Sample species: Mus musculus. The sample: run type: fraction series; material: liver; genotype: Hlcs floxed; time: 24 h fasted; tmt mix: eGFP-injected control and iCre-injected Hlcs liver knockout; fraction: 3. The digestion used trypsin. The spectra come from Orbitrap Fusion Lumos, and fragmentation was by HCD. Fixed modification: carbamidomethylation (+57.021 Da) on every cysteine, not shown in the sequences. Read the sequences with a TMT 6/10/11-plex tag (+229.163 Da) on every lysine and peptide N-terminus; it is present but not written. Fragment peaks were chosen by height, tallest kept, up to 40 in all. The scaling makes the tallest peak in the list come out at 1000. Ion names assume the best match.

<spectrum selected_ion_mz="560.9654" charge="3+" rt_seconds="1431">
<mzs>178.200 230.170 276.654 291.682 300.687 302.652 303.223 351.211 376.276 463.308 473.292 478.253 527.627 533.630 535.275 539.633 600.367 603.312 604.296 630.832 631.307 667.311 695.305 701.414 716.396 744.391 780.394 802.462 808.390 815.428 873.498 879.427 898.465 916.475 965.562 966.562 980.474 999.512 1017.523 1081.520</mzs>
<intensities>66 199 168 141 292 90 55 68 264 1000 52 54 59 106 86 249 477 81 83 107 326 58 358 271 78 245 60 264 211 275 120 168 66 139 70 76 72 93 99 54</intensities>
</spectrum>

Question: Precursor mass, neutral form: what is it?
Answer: Subtract 1.00728 from the m/z and multiply the result by 3: 1679.874 Da.

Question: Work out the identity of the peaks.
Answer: y_1 +K at 376.28 | y_2 +S at 463.31 | y_3 +H at 600.37 | y_3^2+ at 300.69 | y_4 +T at 701.41 | y_4^2+ at 351.21 | y_5 +T at 802.46 | y_6 +A at 873.50 | b_2 +TM(ox) at 478.25 | b_3 +G at 535.28 | b_4 +C at 695.31 | b_5 +L at 808.39 | b_6 +A at 879.43 | b_7 +T at 980.47 | b_8 +T at 1081.52 | y_3-H2O^2+ at 291.68 | b_4-CH4SO at 631.31 | b_5-CH4SO at 744.39 | b_6-CH4SO at 815.43 | b_7-CH4SO at 916.48 | b_8-CH4SO at 1017.52 | a_1 at 303.22 | a_4 at 667.31 | a_5 at 780.39 | precursor-CH4SO^3+ at 539.63 | tag ion at 230.17

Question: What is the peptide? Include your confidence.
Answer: {"TM(ox)GCLATTHSK": 0.99}

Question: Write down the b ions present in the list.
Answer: b2, b3, b4, b5, b6, b7 and b8.

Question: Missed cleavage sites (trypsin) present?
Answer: None were missed.

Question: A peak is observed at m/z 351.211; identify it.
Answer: Identity of m/z 351.211: y_4^2+ - the last 4 residues (THSK), charge 2+.